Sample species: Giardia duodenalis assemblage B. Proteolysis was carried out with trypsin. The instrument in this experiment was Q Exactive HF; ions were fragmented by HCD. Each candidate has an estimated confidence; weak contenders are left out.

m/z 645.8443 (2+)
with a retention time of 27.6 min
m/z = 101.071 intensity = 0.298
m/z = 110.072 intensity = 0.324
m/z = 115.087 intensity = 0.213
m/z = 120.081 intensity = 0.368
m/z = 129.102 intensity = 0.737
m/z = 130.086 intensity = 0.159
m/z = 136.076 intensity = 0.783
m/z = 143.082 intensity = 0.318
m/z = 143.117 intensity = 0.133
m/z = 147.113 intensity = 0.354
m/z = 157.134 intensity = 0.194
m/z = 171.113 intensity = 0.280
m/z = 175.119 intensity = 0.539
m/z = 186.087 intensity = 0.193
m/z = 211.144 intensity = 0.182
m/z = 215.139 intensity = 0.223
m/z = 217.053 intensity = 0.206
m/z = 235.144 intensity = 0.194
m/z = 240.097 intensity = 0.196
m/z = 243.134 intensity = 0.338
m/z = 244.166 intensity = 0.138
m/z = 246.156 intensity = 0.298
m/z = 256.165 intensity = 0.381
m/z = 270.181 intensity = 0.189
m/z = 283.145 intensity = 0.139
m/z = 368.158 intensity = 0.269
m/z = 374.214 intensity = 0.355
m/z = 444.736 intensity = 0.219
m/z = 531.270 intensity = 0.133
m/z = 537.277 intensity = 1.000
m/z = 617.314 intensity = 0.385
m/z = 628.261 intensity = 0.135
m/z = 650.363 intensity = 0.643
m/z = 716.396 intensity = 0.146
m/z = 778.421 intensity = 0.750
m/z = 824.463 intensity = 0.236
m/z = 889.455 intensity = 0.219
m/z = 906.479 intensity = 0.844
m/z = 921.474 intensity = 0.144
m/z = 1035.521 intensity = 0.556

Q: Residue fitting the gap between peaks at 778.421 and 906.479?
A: The gap comes to 128.058. The residue that fits is glutamine (Q), residue mass 128.059.

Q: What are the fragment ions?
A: 101.071 imm Q, 115.087 a2, 136.076 imm Y, 143.082 b2, 175.119 y1, 215.139 internal LE-CO, 243.134 internal LE, 246.156 y2, 256.165 b3, 374.214 y3, 537.277 y4, 650.363 y5, 778.421 y6, 889.455 y7-NH3, 906.479 y7, 1035.521 y8

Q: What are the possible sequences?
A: {"AALEQQIYQAR": "99%"}

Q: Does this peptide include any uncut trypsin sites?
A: There are none.

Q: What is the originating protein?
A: RIB43A family/ coiled-coil protein (QR46_1151, A0A132NXQ9), residues 190 to 200.

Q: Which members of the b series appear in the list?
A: b2 and b3.